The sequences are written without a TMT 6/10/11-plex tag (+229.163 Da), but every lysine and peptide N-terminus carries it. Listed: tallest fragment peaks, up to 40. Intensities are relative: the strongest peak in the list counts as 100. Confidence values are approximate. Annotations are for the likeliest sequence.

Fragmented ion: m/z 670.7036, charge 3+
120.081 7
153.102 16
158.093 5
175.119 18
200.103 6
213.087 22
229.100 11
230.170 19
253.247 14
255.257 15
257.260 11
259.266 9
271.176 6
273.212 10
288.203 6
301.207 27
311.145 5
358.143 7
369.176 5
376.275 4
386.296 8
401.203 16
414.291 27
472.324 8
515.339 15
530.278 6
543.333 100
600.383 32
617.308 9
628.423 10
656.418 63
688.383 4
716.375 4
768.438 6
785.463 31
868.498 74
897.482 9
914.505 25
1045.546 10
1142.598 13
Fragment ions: 158.09 (y1-17); 175.12 (y1); 200.10 (int AGA); 213.09 (int PD); 229.10 (int PM); 230.17 (cleaved tag); 271.18 (y2-17); 273.21 (a1); 288.20 (y2); 301.21 (b1); 358.14 (int PME); 386.30 (a2); 414.29 (b2); 472.32 (y4); 515.34 (a3); 543.33 (b3); 600.38 (y6); 628.42 (a4); 656.42 (b4); 768.44 (y8-17); 785.46 (y8); 868.50 (b6); 897.48 (y9-17); 914.51 (y9); 1045.55 (y10); 1142.60 (y11)
Proposed sequence: AIELPDPMENAGAALIR (prob. 0.99)
Monoisotopic mass: 2009.0819 Da
Mass error: +3.5 ppm
Matched intensity: 82%
Cleavages seen: 12 of 16
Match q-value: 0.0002
Observed mass: 2009.089 Da
Residues the ladder does not order: P5-D6, N10-A11, G12-A13, A14-L15

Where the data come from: Taxon: Lathyrus oleraceus subsp. oleraceus. Protein isolate from pea seeds, TMT labelling, fractionation into 8 fractions per plex, LC-MS/MS on Q Exactive. Sample details: material: seed protein isolate. The proteins underwent trypsin digestion. Source instrument: Q Exactive.